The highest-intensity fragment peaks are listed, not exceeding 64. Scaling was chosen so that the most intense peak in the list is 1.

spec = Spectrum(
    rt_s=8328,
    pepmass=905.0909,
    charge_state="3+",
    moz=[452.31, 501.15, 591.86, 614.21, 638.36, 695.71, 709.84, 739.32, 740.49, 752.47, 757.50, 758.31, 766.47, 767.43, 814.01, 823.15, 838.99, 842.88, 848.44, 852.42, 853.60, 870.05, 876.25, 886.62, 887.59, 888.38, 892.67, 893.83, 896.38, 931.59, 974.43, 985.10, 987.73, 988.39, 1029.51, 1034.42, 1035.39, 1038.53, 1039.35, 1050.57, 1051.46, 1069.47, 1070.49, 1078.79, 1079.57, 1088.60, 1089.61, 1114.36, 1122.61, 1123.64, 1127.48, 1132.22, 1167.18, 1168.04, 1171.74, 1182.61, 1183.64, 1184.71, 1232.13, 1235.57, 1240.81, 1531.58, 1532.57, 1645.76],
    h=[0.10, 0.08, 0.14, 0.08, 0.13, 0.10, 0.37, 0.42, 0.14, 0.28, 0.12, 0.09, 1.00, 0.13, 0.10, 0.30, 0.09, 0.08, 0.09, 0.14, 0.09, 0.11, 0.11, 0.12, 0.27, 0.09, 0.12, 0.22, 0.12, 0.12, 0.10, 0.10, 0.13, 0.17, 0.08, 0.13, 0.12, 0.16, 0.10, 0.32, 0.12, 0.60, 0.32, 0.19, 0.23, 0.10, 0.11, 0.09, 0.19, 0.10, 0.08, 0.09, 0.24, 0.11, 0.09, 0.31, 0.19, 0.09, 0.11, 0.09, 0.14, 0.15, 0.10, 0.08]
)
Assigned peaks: y4 at 452.31, b4 at 501.15, y11(2+) at 591.86, b5 at 614.21, y6 at 638.36, b12(2+) at 709.84, y7 at 739.32, y7 iso1 at 740.49, b13-H2O(2+) at 757.50, b13(2+) at 766.47, b14-H2O(2+) at 814.01, y8 at 852.42, y8 iso1 at 853.60, b15-H2O(2+) at 893.83, b16(2+) at 931.59, b17(2+) at 988.39, b18-H2O(2+) at 1029.51, b9-H2O at 1034.42, b18(2+) at 1038.53, y19(2+) at 1050.57, y10 at 1069.47, y10 iso1 at 1070.49, b20-H2O(2+) at 1122.61, b21(2+) at 1167.18, y21(2+) at 1171.74, y11 at 1182.61, y11 iso1 at 1183.64, y22(2+) at 1235.57, b22(2+) at 1240.81, b13 at 1531.58, b13 iso1 at 1532.57
Peptide candidates: {"[+57.0215]-ADQEIGMYSHDNIIC[+57.0215]GITSVAFSK": "40%", "AD[+57.0215]QEIGMYSHDNIIC[+57.0215]GITSVAFSK": "15%", "something else": "45%"}
Neutral mass: 2712.251 Da

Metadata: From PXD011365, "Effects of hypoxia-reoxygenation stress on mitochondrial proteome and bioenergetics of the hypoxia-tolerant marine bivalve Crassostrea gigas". The sample originates from Magallana gigas. Recorded for this sample: material: gill mitochondria; extract: phosphoprotein-enriched mitochondrial proteins. Proteins were proteolysed with trypsin. Fragmentation by CID. Fragment masses are of low resolution, good to about 0.5 m/z.